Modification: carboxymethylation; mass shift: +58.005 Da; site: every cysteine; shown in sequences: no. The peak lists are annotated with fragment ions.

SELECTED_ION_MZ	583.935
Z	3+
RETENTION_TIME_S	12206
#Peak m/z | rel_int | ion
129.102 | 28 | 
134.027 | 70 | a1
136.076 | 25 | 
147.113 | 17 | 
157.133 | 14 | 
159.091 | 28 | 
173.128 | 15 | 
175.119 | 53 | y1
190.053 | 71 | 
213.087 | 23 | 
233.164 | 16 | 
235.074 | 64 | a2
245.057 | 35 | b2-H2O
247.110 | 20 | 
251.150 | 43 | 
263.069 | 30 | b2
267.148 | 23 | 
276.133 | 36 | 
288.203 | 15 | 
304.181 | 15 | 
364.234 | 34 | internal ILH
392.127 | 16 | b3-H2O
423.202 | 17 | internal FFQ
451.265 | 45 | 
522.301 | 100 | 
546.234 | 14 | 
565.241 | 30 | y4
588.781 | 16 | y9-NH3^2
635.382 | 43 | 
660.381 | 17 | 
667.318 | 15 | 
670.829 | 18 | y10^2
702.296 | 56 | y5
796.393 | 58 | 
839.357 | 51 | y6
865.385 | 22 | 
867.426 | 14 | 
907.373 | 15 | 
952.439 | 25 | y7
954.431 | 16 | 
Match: CTFFQILHHTCQR [high, 99%]
Molecular formula: C76H112N22O22S2
Theoretical neutral mass: 1748.7763 Da
Share of listed intensity explained: 41%
Bonds covered: 7 of 12
Precursor neutral mass: 1748.783 Da

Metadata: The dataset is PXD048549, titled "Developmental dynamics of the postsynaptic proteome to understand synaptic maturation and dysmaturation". Species listed for the study: Callithrix jacchus and Mus musculus. Sample details: health: normal; time: adult; extract: postsynaptic density fraction. Digestion of the proteins employed trypsin. The peptide ions were fragmented by HCD; the mass spectrometer was Q Exactive HF-X.